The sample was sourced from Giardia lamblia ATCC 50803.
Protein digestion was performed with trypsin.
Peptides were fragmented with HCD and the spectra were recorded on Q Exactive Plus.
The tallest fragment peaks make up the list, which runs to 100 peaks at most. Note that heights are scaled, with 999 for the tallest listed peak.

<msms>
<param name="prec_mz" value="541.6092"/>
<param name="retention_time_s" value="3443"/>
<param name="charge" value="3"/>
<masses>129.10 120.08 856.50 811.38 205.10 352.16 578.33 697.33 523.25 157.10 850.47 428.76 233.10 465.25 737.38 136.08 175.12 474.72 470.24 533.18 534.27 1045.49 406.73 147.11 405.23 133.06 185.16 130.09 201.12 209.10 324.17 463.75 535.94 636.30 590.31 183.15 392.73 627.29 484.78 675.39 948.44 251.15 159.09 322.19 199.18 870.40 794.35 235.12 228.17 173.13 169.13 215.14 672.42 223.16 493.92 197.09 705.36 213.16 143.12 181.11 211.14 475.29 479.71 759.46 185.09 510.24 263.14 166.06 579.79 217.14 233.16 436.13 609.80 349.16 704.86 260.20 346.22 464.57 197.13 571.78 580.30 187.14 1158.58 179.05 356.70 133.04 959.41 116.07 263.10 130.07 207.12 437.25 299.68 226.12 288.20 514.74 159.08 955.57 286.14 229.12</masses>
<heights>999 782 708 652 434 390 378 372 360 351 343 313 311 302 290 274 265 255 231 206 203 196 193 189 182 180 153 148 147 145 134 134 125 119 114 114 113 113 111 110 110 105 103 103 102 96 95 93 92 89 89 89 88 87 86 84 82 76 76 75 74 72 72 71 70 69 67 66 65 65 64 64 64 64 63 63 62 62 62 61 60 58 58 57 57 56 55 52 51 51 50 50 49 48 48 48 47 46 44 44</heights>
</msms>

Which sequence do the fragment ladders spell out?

The neutral mass is 1621.806 Da for the 3+ precursor at m/z 541.6092.

From the C-terminus, the y series, with water plus one proton (19.018) as its origin:
y1 175.12: +156.10 = R
y3 405.23: +230.11 = a mass that would fit E + T, or M + V
y4 534.27: +129.04 = E
y5 697.33: +163.06 = Y
y6 811.38: +114.05 = N
y7 948.44: +137.06 = H
y8 1045.49: +97.05 = P
y9 1158.58: +113.09 = L/I
From the final y ion to the whole peptide (MH+): 464.23 = a gap of unknown composition

b-ion ladder, read starting at the N-terminus, from a single proton (1.007):
b ion 352.16: +351.15 = a gap of unknown composition
b ion 465.25: +113.09 = L/I
b ion 578.33: +113.08 = L/I
b ion 675.39: +97.06 = P

What the steps support is [gap 351.15]LLPHNYE[gap 230.11]R; they leave the rest open. Leu and Ile weigh the same, so both are written L.

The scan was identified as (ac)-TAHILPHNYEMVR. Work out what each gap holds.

The gap of 351.15 is (ac)-TAH, calculated 351.154.
The gap of 230.11 is MV, calculated 230.109.
Calculated mass 1621.803 Da; observed 1621.806 Da.

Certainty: almost certain
Fragment annotation:
mz,ion
116.07,a1
136.08,imm(Y)
175.12,y1
197.09,b2-H2O
322.19,int AHI
324.17,a3
349.16,int PHN
352.16,b3
405.23,y3
406.73,b7++
437.25,a4
463.75,b8++
465.25,b4
470.24,y11+++
474.72,y7++
493.92,y12+++
514.74,y8-NH3++
523.25,y8++
534.27,y4
535.94,p-NH3+++
578.33,b5
579.79,y9++
609.80,b10++
675.39,b6
697.33,y5
704.86,y11++
705.36,y11++ iso1
794.35,y6-NH3
811.38,y6
948.44,y7
1045.49,y8
1158.58,y9